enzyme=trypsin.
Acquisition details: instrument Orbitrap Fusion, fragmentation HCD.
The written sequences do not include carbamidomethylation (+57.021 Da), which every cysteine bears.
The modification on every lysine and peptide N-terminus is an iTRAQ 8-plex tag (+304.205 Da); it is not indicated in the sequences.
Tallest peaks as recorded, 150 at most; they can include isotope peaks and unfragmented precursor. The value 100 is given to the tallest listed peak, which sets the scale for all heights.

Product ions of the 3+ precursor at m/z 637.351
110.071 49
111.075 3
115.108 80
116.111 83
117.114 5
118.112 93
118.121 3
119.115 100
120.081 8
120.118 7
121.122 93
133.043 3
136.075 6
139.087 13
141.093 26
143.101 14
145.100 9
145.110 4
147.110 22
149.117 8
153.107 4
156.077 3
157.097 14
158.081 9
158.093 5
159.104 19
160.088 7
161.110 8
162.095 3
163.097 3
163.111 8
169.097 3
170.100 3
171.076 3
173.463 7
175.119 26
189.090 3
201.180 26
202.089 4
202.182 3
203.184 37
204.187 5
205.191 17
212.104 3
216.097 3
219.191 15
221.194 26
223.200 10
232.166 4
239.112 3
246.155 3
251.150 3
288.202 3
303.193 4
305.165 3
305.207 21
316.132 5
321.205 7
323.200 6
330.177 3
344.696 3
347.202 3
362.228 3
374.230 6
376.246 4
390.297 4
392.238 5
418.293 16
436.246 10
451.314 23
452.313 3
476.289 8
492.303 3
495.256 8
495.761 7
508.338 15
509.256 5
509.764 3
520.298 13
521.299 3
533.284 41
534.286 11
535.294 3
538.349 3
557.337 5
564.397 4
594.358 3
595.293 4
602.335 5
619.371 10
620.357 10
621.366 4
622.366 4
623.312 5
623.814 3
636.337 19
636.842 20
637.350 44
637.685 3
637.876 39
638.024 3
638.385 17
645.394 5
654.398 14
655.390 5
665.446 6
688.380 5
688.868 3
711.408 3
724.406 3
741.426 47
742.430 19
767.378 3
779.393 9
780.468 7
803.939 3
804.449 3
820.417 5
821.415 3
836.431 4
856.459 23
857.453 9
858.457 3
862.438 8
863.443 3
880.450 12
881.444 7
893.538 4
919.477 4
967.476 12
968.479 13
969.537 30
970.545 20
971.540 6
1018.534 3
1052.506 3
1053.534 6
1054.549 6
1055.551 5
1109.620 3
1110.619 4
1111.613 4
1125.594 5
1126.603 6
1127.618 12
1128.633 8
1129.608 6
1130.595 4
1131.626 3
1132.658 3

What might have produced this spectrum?
1) SQVCTHLDTLK 90%

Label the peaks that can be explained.
imm. H (110.07), imm. H isotope (111.08), reporter (115.11), reporter (116.11), reporter (117.11), reporter (118.11), reporter (118.12), reporter (119.12), reporter (120.12), reporter (121.12), imm. C(cam) (133.04), b1 (392.24), y1 (451.31), y1 isotope (452.31), a2 (492.30), b6++ (509.26), b2 (520.30), b2 isotope (521.30), y7-H2O++ (557.34), y2 (564.40), b3-NH3 (602.34), b3 (619.37), b8++ (623.31), b8++ isotope (623.81), parent+++ (637.35), parent+++ isotope (637.69), parent+++ 2nd isotope (638.02), y3 (665.45), b4 (779.39), y4 (780.47), b5-H2O (862.44), b5-H2O isotope (863.44), b5 (880.45), y5 (893.54), b7 (1130.60)

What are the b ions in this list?
b1, b2, b3, b4, b5, b6, b7 and b8.

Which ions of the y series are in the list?
y1, y2, y3, y4 and y5.

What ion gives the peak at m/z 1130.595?
The ion b7 accounts for m/z 1130.595: the first 7 residues (SQVCTHL), charge 1+.

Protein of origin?
Adenylate kinase isoenzyme 1 (AK1, P00571), residues 184 to 194; it is shared, with other genes numbering 3.